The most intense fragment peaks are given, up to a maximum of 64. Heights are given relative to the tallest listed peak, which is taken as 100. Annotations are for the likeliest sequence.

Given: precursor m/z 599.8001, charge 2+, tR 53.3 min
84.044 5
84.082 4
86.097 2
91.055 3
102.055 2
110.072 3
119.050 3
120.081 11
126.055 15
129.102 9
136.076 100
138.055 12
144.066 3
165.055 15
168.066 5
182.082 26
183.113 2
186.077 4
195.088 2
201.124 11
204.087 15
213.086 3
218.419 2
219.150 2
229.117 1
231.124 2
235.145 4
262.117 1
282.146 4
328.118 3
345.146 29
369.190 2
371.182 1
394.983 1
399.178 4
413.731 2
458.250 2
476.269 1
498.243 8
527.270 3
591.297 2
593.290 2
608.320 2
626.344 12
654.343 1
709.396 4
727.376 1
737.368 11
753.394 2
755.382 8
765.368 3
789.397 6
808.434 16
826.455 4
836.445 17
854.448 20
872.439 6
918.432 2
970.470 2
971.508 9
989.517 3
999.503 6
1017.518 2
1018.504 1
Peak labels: 182.082 is y1 +Y | 345.146 is y2 +Y | 970.470 is y8 | 229.117 is b2 +EV | 608.320 is b6 | 755.382 is b7 +F | 854.448 is b8 +V | 1017.518 is b9 +Y | 476.269 is b4-H2O | 591.297 is b6-NH3 | 737.368 is b7-H2O | 369.190 is b7-H2O(2+) | 836.445 is b8-H2O | 999.503 is b9-H2O | 102.055 is a1 | 201.124 is a2 | 826.455 is a8 | 989.517 is a9 | 195.088 is HG internal | 262.117 is GGF internal | 399.178 is HGGF internal | 84.044 is imm(E-H2O) | 84.082 is imm(K-NH3) | 110.072 is imm(H) | 120.081 is imm(F) | 136.076 is imm(Y)
Sequence: EVKHGGFVYY [0.99]
Modifications: none
Elemental formula: C58H79N13O15
Calculated mass: 1197.5819 Da
Intensity explained: 59%
Bond coverage: 5 of 9
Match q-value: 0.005
Source protein: Prolyl endopeptidase-like (PREPL, Q4J6C6)
Residues: 114-123
Order not shown by the fragments: E1-V2, K3-G6

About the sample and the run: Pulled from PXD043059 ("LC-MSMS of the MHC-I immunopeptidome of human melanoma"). The material is from Homo sapiens. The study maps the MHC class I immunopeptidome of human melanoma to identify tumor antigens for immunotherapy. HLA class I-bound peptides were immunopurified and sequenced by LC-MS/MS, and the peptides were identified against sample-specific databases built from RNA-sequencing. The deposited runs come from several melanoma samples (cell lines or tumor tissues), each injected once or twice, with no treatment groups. Recorded for this sample: extract: MHC class I immunoprecipitated peptides. Enzyme: none (no digestion step). MS instrument: orbitrap.